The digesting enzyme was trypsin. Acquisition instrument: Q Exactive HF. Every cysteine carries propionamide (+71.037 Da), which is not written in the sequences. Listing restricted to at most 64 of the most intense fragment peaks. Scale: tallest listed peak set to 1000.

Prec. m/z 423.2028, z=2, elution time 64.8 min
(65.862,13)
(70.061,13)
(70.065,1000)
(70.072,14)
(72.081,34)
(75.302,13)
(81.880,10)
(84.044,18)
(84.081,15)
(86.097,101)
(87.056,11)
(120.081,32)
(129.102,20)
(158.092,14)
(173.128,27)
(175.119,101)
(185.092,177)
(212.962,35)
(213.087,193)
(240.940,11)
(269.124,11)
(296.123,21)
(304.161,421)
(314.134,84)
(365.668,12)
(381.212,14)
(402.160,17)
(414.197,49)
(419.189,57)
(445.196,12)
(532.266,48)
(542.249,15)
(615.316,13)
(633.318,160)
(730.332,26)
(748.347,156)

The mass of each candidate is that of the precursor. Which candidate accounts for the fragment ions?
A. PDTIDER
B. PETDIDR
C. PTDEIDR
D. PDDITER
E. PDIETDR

PDTIDER, labeled A.

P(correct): 99%
Annotation:
- 175.119: y1
- 304.161: y2
- 419.189: y3
- 532.266: y4
- 633.318: y5
- 748.347: y6
- 213.087: b2
- 314.134: b3
- 542.249: b5
- 158.092: y1-NH3
- 402.160: y3-NH3
- 615.316: y5-H2O
- 730.332: y6-H2O
- 365.668: y6-H2O²⁺
- 296.123: b3-H2O
- 185.092: a2
- 414.197: parent-H2O²⁺
- 445.196: DTID internal
- 70.065: P immonium
- 84.044: E-H2O immonium
- 86.097: L/I immonium